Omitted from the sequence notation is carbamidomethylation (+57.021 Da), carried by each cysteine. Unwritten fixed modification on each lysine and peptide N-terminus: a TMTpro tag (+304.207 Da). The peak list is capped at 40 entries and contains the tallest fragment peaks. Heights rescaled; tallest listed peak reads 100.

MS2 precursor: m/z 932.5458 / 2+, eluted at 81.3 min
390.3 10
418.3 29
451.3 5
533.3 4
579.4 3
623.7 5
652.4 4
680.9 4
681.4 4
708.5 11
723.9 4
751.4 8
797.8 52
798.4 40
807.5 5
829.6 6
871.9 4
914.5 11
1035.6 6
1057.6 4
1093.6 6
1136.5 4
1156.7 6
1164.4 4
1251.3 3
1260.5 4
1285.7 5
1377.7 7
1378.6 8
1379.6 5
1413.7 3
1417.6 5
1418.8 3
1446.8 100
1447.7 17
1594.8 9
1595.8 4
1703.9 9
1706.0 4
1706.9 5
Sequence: IPWQVEVEQK
P(correct): 0.99
PTMs: only the fixed ones; Formula: C74[13C]14H140N16[15N]4O23; Theoretical neutral mass: 1863.0751 Da; Matched intensity: 50%; Bond coverage: 6 of 9; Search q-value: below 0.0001; From protein: Glutamine synthetase (KY5_2206, A0A291Q710); Position in protein: 298-307; Residues whose order the peaks leave open: P2-Q4, V5-E6
Peaks accounted for:
451.3 → y1
579.4 → y2
708.5 → y3
807.5 → y4
1035.6 → y6
1446.8 → y9
723.9 → y9 2+
418.3 → b1
829.6 → b4
1057.6 → b6
1156.7 → b7
1285.7 → b8
1413.7 → b9
390.3 → a1
1447.7 → y9 isotope

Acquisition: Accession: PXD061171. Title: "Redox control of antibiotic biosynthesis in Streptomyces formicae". Species of origin: Streptomyces formicae. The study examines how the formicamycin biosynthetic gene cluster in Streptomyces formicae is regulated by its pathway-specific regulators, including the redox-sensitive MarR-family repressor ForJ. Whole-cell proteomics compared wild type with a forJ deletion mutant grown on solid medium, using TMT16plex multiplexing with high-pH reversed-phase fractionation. Conditions of this sample: material: whole-cell biomass; medium: SFM agar; time: 5 days growth. The digesting enzyme was trypsin. Fragmentation: CID; instrument: Orbitrap Eclipse. The fragment scans are low resolution (about ±0.5 m/z).